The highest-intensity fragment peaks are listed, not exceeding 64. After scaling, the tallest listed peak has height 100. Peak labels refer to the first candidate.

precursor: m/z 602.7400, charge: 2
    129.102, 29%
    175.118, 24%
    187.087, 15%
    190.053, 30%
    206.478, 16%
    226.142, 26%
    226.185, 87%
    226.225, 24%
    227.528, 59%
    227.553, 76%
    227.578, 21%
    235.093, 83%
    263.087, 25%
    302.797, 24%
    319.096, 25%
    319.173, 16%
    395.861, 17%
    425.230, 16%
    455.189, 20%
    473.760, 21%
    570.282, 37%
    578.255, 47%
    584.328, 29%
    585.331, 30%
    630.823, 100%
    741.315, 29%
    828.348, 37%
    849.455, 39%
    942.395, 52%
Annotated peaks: y1 +R 175.118, y5 578.255, y6 +Y 741.315, y7 +S 828.348, y8 +N 942.395, b2 +C(mmts)L 263.087, a2 235.093
Best candidate: C(mmts)LNSYSDNSR, probability 0.99
Formula: C46H73N15O19S2; Monoisotopic mass: 1203.4649 Da; Error: +0.5 ppm; Bonds covered: 5 of 9; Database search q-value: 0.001; Protein's organism: Homo sapiens

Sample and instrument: Origin (species): Homo sapiens. The peptides result from digestion with trypsin. The experiment used Q Exactive HF-X as its mass spectrometer.